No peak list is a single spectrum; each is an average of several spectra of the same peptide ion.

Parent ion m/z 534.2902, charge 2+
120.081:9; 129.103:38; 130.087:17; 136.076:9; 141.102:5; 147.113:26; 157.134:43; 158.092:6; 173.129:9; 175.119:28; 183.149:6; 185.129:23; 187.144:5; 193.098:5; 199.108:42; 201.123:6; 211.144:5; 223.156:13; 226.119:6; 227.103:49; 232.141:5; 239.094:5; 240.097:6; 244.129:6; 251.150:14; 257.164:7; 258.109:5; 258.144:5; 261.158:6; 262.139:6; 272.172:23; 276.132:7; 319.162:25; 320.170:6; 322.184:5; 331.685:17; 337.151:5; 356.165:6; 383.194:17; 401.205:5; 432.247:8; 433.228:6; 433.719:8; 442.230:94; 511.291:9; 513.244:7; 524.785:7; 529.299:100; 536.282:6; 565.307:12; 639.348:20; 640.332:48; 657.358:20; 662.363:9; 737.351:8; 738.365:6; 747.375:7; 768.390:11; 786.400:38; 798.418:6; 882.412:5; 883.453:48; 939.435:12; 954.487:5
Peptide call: IAPEQPLGDK
Posterior probability: 99%
Mods: none
Intensity explained: 73%
Protein: Intermembrane phospholipid transport system binding protein MlaC (mlaC, P0ADV7)
Residues: 119-128
Fragment matches: 129.103: y1-H2O | 130.087: y1-NH3 | 147.113: y1 | 157.134: a2 | 183.149: internal PL-CO | 185.129: b2 | 199.108: internal PE-CO | 211.144: internal PL | 226.119: internal QP | 227.103: internal PE | 240.097: internal EQ-H2O | 244.129: y2-H2O | 258.109: internal EQ | 262.139: y2 | 319.162: y3 | 320.170: y3 iso1 | 383.194: internal PLGD | 432.247: y4 | 433.228: y8-H2O²⁺ | 433.719: y8-NH3²⁺ | 442.230: y8²⁺ | 511.291: y5-H2O | 529.299: y5 | 565.307: internal PEQPL | 639.348: y6-H2O | 640.332: y6-NH3 | 657.358: y6 | 768.390: y7-H2O | 786.400: y7 | 883.453: y8 | 954.487: y9

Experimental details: The biological source of the sample is Escherichia coli. Fragmentation used: HCD.